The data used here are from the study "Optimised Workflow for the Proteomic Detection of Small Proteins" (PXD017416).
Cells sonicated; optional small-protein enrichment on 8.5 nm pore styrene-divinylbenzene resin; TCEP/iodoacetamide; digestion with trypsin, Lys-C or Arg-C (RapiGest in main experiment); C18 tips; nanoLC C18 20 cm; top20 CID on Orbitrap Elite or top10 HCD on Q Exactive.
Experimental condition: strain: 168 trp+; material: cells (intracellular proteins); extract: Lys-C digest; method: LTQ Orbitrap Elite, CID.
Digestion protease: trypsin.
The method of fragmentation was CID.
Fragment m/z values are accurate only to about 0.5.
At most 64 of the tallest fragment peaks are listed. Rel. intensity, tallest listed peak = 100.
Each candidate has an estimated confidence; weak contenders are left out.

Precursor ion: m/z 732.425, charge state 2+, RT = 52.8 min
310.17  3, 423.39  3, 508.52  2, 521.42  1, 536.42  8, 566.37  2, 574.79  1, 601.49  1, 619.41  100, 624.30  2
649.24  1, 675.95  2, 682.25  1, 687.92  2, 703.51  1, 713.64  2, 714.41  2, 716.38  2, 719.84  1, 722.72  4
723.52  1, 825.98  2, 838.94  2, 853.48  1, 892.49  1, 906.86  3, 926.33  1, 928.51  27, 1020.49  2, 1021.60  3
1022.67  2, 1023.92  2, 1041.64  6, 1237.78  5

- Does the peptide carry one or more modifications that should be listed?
  Modifications to report: none.

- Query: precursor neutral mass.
  Take the m/z, subtract 1.00728, multiply what remains by 2, and you get 1462.835 Da.

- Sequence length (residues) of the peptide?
  Its length is 13 residues.

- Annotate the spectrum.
  619.41 → y11++
928.51 → y8
536.42 → b5
1041.64 → y9
1237.78 → y11
423.39 → b4

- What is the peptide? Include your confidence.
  {"ILPVLPDDLIERA": "99%"}

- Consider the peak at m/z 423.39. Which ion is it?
  At m/z 423.39 the ion is b4, which denotes the first 4 residues (ILPV), charge 1+.

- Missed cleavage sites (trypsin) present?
  1, on the C-terminal side of R12.

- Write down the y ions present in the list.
  y8, y9 and y11.

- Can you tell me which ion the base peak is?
  m/z: 619.41 | Ion: y11++ | Description: the last 11 residues (PVLPDDLIERA), charge 2+